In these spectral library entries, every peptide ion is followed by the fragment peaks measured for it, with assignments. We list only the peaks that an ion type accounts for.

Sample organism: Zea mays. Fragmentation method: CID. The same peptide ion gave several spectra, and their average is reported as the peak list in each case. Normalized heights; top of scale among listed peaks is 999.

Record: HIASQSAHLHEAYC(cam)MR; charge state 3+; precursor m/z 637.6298
223.149 126 a2
416.698 55 b8++
473.237 161 b9++
483.689 75 y7++
484.192 88 y7++ 13C
540.240 123 y8++
606.297 106 b11++
608.762 141 y9++
677.330 84 b7-H2O
687.795 89 y11++
700.286 139 y5
701.279 71 y5 13C
751.824 119 y12++
795.345 110 y13++
795.840 137 y13++ 13C
829.319 290 y6
830.859 999 y14++
887.399 261 y15++
945.483 102 b9
966.378 284 y7
1079.457 120 y8
Confidence in the match: almost certain, 99%

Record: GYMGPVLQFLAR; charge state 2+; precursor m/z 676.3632
221.090 72 b2
254.144 44 internal GPV
341.211 49 internal VLQ
352.128 60 b3
359.232 103 y3
409.147 94 b4
472.281 270 y8++
500.791 170 y9++
506.300 229 y4
566.311 117 y10++
577.272 55 a6
605.271 54 b6
617.333 42 y5-NH3
634.358 635 y5
667.351 75 p-H2O++
718.350 54 b7
747.439 789 y6
846.507 247 y7
943.558 792 y8
983.553 34 y9-NH3
1000.580 999 y9
1131.617 230 y10
Confidence in the match: almost certain, 99%